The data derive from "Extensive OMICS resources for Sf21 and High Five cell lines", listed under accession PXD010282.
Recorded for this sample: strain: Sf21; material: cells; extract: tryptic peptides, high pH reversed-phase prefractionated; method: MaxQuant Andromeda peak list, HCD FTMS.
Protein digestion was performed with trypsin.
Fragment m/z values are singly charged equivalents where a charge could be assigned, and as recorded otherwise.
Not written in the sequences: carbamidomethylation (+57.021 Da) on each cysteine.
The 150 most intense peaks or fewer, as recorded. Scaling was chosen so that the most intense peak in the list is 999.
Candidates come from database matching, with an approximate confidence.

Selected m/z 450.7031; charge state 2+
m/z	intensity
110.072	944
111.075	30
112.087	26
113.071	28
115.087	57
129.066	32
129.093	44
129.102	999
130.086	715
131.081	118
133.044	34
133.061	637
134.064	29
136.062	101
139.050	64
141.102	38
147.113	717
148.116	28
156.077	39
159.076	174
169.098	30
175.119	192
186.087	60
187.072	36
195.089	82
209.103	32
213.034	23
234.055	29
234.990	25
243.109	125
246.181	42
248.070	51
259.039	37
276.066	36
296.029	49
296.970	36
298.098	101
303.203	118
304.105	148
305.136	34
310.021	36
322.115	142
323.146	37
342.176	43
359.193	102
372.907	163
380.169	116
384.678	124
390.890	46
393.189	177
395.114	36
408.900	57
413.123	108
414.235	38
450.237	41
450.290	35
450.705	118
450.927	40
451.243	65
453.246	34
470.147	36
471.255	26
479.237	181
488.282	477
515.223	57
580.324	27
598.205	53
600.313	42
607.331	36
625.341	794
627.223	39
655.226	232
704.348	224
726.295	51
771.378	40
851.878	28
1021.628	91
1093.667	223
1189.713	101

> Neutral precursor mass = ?
Neutral mass = 2 × (m/z − 1.00728) = 899.392 Da.

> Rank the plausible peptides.
DCHGQGVK - 99%

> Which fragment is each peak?
147.11 -> y1 | 246.18 -> y2 | 303.20 -> y3 | 488.28 -> y5 | 625.34 -> y6 | 393.19 -> y7^2 | 276.07 -> b2 | 413.12 -> b3 | 470.15 -> b4 | 598.21 -> b5 | 655.23 -> b6 | 129.10 -> y1-H2O | 130.09 -> y1-NH3 | 414.24 -> y4-NH3 | 471.26 -> y5-NH3 | 384.68 -> y7-NH3^2 | 395.11 -> b3-H2O | 248.07 -> a2 | 450.71 -> precursor^2 | 186.09 -> int(GQ) | 195.09 -> int(HG) | 243.11 -> int(GQG) | 298.10 -> int(CH) | 323.15 -> int(HGQ) | 342.18 -> int(GQGV) | 380.17 -> int(HGQG) | 110.07 -> Imm-H | 133.04 -> Imm-C(cam) | 111.08 -> Imm-H isotope | 148.12 -> y1 isotope

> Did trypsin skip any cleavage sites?
Missed sites: 0.

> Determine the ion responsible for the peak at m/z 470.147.
That peak, m/z 470.147, is b4: the first 4 residues (DCHG), charge 1+.